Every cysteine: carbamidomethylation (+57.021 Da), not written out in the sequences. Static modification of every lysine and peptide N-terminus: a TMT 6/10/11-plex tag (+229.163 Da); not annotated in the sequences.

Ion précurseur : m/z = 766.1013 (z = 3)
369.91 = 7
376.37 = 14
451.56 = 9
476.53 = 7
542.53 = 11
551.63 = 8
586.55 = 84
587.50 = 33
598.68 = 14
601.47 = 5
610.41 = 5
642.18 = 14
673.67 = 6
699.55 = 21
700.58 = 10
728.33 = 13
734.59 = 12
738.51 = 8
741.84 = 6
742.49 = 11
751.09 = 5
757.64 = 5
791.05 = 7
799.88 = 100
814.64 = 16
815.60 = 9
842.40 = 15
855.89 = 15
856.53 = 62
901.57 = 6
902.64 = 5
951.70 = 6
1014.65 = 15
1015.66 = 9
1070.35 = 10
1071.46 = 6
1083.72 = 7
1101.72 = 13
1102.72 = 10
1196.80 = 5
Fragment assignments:
376.37	y1+
586.55	y3+
699.55	y4+
814.64	y5+
951.70	y6+
476.53	y6++
598.68	y8++
642.18	y9++
601.47	b4+
738.51	b5+
369.91	b5++
901.57	b6+
451.56	b6++
1014.65	b7+
1101.72	b8+
551.63	b8++
673.67	b10++
741.84	b11++
799.88	b12++
855.89	b13++
1083.72	b8-H2O+
542.53	b8-H2O++
587.50	y3+ isotope
700.58	y4+ isotope
815.60	y5+ isotope
1015.66	b7+ isotope
1102.72	b8+ isotope
Suggested sequence: NVTGHYISPFHDIPLK
Conf.: confident
Theoretical neutral mass: 2295.2781 Da
Error: +1.7 ppm
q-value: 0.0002
Neutral mass: 2295.282 Da
Stretches of unproven order: N1-G4, P9-F10, P14-L15

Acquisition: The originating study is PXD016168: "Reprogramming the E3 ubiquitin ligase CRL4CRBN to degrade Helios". The sample under study is from Homo sapiens. The sample: run type: fraction series; strain: Jurkat; material: cells; health: T-cell acute lymphoblastic leukemia cell line; time: 4 hours; tmt channels: vehicle (DMSO) x3, ALV1 1 µM, ALV2 1 µM; fraction: 20. The protease here was trypsin. Spectra were recorded on Orbitrap Fusion Lumos using CID fragmentation. Fragment m/z values are accurate only to about 0.5.